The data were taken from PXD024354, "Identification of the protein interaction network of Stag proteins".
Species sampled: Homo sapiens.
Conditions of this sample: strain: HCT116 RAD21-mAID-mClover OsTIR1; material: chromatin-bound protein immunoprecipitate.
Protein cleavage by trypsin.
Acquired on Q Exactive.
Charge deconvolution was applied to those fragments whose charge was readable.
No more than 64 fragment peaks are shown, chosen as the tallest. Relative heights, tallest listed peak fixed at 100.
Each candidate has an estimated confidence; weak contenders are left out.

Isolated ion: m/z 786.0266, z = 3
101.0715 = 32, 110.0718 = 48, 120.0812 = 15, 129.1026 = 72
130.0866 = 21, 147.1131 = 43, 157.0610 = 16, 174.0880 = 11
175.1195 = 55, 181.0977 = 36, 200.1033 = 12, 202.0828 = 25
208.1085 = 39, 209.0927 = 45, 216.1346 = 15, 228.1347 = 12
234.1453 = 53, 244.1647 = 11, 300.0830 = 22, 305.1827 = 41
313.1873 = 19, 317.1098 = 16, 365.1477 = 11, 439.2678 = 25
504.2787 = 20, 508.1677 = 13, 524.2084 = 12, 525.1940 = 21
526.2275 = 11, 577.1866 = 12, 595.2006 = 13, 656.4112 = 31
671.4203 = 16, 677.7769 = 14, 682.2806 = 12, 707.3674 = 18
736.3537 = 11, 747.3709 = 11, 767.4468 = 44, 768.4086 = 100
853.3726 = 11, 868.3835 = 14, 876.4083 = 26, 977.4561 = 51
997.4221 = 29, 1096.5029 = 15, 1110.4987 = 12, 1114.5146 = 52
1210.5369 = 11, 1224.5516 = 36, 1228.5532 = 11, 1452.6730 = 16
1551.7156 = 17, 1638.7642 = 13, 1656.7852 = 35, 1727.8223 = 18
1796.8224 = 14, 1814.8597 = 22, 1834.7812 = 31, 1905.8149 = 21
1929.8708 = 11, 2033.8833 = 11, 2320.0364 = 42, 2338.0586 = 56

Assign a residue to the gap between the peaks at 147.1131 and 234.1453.
The gap comes to 87.0322. The residue that fits is serine (S), residue mass 87.0320.

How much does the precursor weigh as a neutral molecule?
It comes to 2355.058 Da, via (m/z − 1.00728) × 3.

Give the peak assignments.
147.1131 [y1] | 234.1453 [y2] | 305.1827 [y3] | 504.2787 [y5] | 747.3709 [y7] | 876.4083 [y8] | 977.4561 [y9] | 1114.5146 [y10] | 1228.5532 [y11] | 1656.7852 [y15] | 1727.8223 [y16] | 1814.8597 [y17] | 1929.8708 [y18] | 129.1026 [y1-H2O] | 130.0866 [y1-NH3] | 216.1346 [y2-H2O] | 1096.5029 [y10-H2O] | 1210.5369 [y11-H2O] | 1452.6730 [y13-H2O] | 1638.7642 [y15-H2O] | 208.1085 [b2-H2O] | 209.0927 [b2-NH3] | 524.2084 [b5-H2O] | 525.1940 [b5-NH3] | 682.2806 [b7-H2O] | 868.3835 [b9-H2O] | 997.4221 [b10-H2O] | 1110.4987 [b11-H2O] | 1224.5516 [b12-H2O] | 853.3726 [b16-H2O^2+] | 1834.7812 [b17-H2O] | 1905.8149 [b18-H2O] | 2033.8833 [b19-H2O] | 101.0715 [a1] | 174.0880 [internal SN-CO] | 200.1033 [internal AQ] | 202.0828 [internal SN] | 228.1347 [internal LN] | 317.1098 [internal SND] | 110.0718 [imm H]

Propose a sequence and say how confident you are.
1. QPSNDSASVELNHTENEAQASK, 99%

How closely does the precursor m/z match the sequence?
The calculated m/z equals 786.0264; accordingly, the error equals +0.2 ppm.